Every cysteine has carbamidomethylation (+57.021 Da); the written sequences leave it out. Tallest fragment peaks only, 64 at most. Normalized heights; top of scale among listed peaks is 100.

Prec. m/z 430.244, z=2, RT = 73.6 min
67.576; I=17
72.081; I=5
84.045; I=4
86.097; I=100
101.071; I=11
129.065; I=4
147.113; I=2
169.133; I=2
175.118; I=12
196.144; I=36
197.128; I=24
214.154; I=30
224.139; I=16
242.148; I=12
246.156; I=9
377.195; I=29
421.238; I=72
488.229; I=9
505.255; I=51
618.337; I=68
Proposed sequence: QIIQMAR
Confidence in the match: firm
PTMs: none | Formula: C36H66N12O10S | Theoretical neutral mass: 858.4746 Da | Share of listed intensity explained: 83% | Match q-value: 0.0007 | Species: Pseudomonas putida | Neutral mass: 858.473 Da
Assigned peaks: 84.05 -> immonium Q-NH3 | 86.10 -> immonium L/I | 101.07 -> a1 | 175.12 -> y1 | 214.15 -> a2 | 224.14 -> b2-H2O | 242.15 -> b2 | 246.16 -> y2 | 377.20 -> y3 | 421.24 -> prec-H2O^2 | 488.23 -> y4-NH3 | 505.26 -> y4 | 618.34 -> y5

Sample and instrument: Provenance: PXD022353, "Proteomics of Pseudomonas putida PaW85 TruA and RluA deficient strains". Sample origin: Pseudomonas putida KT2440. Conditions of this sample: strain: PaW85 (KT2440 isogenic); material: whole cells; genotype: rluA deletion; medium: M9 glucose + casamino acids; time: mid-log phase. The protease used was trypsin. Mass spectrometer used: LTQ Orbitrap XL.